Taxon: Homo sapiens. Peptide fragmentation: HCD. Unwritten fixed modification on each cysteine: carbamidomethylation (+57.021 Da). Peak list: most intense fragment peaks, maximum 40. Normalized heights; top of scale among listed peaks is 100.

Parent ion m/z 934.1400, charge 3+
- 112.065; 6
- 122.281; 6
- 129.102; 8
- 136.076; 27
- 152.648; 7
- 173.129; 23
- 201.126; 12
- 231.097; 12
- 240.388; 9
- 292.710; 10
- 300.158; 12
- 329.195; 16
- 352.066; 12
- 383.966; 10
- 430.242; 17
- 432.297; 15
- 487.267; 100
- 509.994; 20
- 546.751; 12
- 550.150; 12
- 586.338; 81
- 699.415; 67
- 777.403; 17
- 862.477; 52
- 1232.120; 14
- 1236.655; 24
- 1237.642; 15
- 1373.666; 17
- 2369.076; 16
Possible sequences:
#1 [Acetyl]-VRVLGCNPGPMTLQGTNTYLVGTGPR	low
Measured neutral mass: 2799.398 Da
Fragment ions:
ion	m/z
y5	487.267
y6	586.338
y7	699.415
y8	862.477
imm. Y	136.076
y4	430.242
y3	329.195